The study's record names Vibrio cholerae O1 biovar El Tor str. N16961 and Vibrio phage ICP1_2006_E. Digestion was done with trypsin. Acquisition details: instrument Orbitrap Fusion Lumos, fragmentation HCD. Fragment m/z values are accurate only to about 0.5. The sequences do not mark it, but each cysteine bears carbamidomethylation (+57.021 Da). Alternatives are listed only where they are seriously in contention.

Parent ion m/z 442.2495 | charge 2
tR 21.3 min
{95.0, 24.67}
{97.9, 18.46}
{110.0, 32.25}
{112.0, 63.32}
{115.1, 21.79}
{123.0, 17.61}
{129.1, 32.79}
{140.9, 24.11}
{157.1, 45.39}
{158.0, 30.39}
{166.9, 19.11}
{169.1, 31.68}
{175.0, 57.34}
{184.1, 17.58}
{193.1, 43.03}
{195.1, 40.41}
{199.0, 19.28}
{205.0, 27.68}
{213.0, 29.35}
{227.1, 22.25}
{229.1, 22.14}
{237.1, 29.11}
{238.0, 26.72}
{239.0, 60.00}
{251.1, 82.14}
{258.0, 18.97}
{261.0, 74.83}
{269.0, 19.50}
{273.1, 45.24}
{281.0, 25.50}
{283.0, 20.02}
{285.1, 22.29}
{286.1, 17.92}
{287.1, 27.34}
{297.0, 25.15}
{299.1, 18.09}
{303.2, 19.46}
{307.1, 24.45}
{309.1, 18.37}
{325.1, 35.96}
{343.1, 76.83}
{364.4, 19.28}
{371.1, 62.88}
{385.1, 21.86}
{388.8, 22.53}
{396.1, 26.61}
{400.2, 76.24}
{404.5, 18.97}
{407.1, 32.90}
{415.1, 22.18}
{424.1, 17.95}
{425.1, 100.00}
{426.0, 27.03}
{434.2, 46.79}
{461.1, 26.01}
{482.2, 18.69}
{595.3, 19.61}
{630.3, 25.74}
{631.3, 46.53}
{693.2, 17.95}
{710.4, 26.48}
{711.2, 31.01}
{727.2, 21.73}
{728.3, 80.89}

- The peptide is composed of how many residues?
  Length: 8 residues.

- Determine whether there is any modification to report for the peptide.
  No reportable modification.

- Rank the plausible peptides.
  RPAVGNNR
Assignment confidence: very high, 99%
Other possibilities: none close

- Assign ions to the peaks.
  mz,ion
175.0,y1
630.3,y6
727.2,y7
364.4,y7^2+
325.1,b3
424.1,b4
595.3,b6
157.1,y1-H2O
237.1,b2-NH3
129.1,a1

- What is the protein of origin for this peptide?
  Large ribosomal subunit protein bL28 (rpmB, Q9KVC8, Vibrio cholerae), residues 11 to 18.

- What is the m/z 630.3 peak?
  The peak at m/z 630.3 comes from y6, that is, the last 6 residues (AVGNNR), charge 1+.

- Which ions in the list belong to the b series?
  b3, b4 and b6.

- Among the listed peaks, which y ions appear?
  y1, y6 and y7.